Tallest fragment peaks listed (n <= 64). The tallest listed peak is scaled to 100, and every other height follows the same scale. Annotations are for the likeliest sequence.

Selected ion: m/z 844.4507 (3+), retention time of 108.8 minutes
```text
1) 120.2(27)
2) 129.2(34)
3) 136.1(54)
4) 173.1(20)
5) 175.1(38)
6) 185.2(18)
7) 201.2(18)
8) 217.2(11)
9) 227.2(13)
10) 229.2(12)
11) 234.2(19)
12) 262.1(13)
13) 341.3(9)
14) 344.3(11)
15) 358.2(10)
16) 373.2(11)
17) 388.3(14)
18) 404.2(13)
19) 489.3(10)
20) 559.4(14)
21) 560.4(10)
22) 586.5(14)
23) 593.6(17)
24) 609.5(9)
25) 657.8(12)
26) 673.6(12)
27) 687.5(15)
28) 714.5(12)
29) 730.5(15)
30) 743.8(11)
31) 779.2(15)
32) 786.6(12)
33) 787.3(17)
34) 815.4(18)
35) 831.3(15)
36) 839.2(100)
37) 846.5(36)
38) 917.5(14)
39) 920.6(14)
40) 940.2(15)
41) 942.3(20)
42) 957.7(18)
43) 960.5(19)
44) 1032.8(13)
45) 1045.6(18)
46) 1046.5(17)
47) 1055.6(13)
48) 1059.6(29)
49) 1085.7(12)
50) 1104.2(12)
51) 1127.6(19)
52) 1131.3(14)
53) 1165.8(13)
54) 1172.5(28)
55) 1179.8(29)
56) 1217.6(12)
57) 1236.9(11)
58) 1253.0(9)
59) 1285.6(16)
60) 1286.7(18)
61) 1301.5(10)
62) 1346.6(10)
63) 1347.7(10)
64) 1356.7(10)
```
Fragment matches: 120.2 = immonium F, 175.1 = y1+, 234.2 = a2+, 262.1 = b2+, 344.3 = y2-NH3+, 593.6 = y9++, 609.5 = b10++, 657.8 = y10++, 730.5 = b12++, 779.2 = y12++, 787.3 = b13++, 846.5 = b7+, 957.7 = y15++, 1055.6 = y8-NH3+, 1217.6 = b10+, 1346.6 = b11+, 1347.7 = b11+ 13C
ID: NFSLRLDELEELLTNNRIWR
Probability: 99%
Modified residues: none
Molecular formula: C112H179N33O34
Precursor error: +0.4 ppm
Bonds covered: 9 of 19
Order not shown by the fragments: N1-F2, S3-R5, L6-D7, L9-E10, T14-W19

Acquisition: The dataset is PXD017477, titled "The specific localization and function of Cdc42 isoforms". Source species: Homo sapiens. Recorded for this sample: strain: HEK; material: cell lysate; extract: GFP-Trap immunoprecipitation, on-bead trypsin/LysC digest; time: 2 days after transfection. Protein cleavage by trypsin. The fragmentation method was HCD, and the measurements were made on Orbitrap Fusion. Expect fragment mass errors of up to 0.5 m/z.